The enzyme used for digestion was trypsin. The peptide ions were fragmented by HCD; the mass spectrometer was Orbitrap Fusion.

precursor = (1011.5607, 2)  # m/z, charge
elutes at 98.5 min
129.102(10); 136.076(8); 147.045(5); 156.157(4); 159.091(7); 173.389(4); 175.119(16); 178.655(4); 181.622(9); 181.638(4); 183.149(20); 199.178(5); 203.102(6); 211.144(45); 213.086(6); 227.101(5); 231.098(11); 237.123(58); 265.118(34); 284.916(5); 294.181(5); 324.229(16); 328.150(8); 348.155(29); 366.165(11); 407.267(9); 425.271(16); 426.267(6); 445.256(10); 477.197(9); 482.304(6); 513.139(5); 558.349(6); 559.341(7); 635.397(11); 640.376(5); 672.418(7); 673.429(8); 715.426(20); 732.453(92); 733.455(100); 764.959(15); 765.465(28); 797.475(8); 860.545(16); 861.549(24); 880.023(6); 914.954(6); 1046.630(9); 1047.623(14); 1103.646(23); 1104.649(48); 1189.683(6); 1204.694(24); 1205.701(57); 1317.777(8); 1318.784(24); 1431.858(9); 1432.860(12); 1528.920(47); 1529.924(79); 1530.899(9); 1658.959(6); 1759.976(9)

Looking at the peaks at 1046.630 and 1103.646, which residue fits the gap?
That is a gap of 57.016, so it matches glycine (G) (residue mass 57.021).

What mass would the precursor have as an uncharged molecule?
That works out to 2021.107 Da: (m/z − 1.00728) × 2.

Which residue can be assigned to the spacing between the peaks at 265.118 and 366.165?
A difference of 101.047 is observed; it matches threonine (T), residue mass 101.048.

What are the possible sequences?
TYTEPLLTGWKPPLHIR (0.99)

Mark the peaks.
175.12 y1 | 635.40 y5 | 732.45 y6 | 860.55 y7 | 1046.63 y8 | 1103.65 y9 | 1204.69 y10 | 1317.78 y11 | 265.12 b2 | 366.17 b3 | 715.43 y6-17 | 348.16 b3-18 | 477.20 b4-18 | 237.12 a2 | 324.23 int(PLL) | 328.15 int(TEP) | 445.26 int(PPLH) | 136.08 immonium Y | 159.09 immonium W

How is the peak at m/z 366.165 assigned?
At m/z 366.165 the ion is b3, which denotes the first 3 residues (TYT), charge 1+.

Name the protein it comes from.
DEAD-box ATP-dependent RNA helicase 35 (RH35, Q9LU46), residues 102 to 118.

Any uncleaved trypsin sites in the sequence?
There are none.

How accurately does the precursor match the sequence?
The calculated m/z is 1011.5622, so the error is -1.5 ppm.